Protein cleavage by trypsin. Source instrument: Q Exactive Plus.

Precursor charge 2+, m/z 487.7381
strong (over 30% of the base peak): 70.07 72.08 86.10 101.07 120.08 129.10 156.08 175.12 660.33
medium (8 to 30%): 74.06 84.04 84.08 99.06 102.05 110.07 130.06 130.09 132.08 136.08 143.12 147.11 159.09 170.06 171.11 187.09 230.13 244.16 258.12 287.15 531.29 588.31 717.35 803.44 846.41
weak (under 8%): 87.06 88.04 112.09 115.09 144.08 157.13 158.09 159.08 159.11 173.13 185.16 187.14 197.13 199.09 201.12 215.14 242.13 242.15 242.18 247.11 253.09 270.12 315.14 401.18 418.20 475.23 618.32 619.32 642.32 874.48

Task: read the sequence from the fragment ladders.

For the precursor at m/z 487.7381 in charge state 2+, the neutral mass is 973.462 Da.

y series, read from the C-terminus, beginning at water plus a proton (19.018):
y1 175.12: +156.10 = R
y3 418.20: +243.08 = a gap (could be D + Q, or E + N, in either order)
y4 531.29: +113.09 = L/I
y5 660.33: +129.04 = E
y6 846.41: +186.08 = W
Whole peptide (MH+) minus the last y ion: 128.06 = A with the terminal +57.02

Reading, N- to C-terminus: (+57.02)-AWEL{243.08}R (unresolved stretches are given as masses). I and L are not distinguished.

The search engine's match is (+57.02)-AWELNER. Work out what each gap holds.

NE weighs 243.086, for the gap of 243.08.
Calculated mass 973.462 Da; observed 973.462 Da.

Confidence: 0.85
Explained peaks: 84.04 immonium E-H2O; 86.10 immonium L/I; 87.06 immonium N; 101.07 a1; 102.05 immonium E; 112.09 immonium R-NH3; 158.09 y1-NH3; 159.09 immonium W; 175.12 y1; 287.15 a2; 315.14 b2; 401.18 y3-NH3; 418.20 y3; 531.29 y4; 642.32 y5-H2O; 660.33 y5; 846.41 y6